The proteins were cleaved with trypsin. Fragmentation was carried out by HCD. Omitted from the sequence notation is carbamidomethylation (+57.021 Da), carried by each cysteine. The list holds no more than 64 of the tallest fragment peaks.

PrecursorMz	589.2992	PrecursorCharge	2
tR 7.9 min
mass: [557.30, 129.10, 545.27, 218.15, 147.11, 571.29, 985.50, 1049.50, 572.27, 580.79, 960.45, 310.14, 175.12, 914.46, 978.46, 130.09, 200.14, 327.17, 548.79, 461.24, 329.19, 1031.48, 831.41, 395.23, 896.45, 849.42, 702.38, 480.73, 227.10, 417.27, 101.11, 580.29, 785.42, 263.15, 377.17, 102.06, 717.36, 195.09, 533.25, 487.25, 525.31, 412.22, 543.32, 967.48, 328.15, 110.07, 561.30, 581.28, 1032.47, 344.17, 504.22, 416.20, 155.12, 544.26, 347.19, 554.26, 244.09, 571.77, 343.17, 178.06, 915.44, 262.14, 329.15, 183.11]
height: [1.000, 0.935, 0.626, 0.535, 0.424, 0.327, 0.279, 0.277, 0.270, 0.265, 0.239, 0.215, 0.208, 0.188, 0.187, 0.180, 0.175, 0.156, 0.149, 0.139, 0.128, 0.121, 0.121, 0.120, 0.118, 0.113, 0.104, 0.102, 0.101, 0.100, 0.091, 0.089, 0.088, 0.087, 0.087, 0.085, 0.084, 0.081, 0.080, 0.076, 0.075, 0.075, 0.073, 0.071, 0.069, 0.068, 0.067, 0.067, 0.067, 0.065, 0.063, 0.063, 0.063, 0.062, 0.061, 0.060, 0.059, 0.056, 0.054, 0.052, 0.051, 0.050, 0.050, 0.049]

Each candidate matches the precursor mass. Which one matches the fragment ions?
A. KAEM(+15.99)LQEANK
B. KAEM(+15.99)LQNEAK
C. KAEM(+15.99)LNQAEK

KAEM(+15.99)LQNEAK, choice B. Tally of matched b and y ions: 10 for A, 16 for B and 11 for C.

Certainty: 99%
Marked peaks: 147.11 = y1, 218.15 = y2, 347.19 = y3, 461.24 = y4, 702.38 = y6, 849.42 = y7, 978.46 = y8, 1049.50 = y9, 200.14 = b2, 329.19 = b3, 717.36 = b6, 831.41 = b7, 416.20 = b7++, 960.45 = b8, 480.73 = b8++, 1031.48 = b9, 129.10 = y1-H2O, 130.09 = y1-NH3, 785.42 = y7-CH4SO, 914.46 = y8-CH4SO, 985.50 = y9-CH4SO, 1032.47 = y9-NH3, 183.11 = b2-NH3, 412.22 = b4-CH4SO, 525.31 = b5-CH4SO, 571.29 = b5-H2O, 572.27 = b5-NH3, 896.45 = b8-CH4SO, 967.48 = b9-CH4SO, 101.11 = a1, 557.30 = precursor-CH4SO++, 580.29 = precursor-H2O++, 580.79 = precursor-NH3++, 244.09 = int(NE), 102.06 = E immonium